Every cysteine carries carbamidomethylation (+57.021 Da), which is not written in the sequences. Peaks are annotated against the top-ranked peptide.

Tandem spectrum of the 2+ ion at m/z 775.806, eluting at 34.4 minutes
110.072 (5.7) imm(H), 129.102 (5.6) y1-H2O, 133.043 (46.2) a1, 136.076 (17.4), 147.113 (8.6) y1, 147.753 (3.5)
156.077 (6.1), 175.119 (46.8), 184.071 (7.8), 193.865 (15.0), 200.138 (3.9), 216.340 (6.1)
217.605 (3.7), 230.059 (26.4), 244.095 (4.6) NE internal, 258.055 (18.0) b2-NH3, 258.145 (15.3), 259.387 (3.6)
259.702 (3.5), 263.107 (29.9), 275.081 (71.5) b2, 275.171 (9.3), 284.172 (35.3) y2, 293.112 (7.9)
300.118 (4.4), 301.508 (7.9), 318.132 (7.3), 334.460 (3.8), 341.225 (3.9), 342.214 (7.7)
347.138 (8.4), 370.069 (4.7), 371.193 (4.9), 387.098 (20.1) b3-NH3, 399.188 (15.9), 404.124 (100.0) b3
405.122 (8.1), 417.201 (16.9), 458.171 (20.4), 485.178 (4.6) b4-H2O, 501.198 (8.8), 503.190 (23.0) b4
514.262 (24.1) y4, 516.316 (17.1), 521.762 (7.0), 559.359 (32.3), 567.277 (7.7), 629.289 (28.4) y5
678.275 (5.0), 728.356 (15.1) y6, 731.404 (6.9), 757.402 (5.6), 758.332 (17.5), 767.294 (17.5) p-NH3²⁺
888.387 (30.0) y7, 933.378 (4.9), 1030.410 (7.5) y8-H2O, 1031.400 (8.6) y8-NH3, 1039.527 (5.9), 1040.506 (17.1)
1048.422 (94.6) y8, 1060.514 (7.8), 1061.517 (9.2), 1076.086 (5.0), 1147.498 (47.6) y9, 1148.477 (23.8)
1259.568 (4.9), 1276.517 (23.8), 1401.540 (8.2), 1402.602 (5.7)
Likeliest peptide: CNEVCCVDTEHK
Conf.: 99%
Formula: C59H95N19O24S3
Calculated monoisotopic mass: 1549.5959 Da
Order not fixed by the main ion series: C1-N2, T9-E10

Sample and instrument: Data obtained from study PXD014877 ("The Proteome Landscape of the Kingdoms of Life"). Recorded for this sample: organism: Gallus gallus; fraction: high-pH fraction 7. For digestion, trypsin was used. Data were collected with HCD fragmentation on Q Exactive.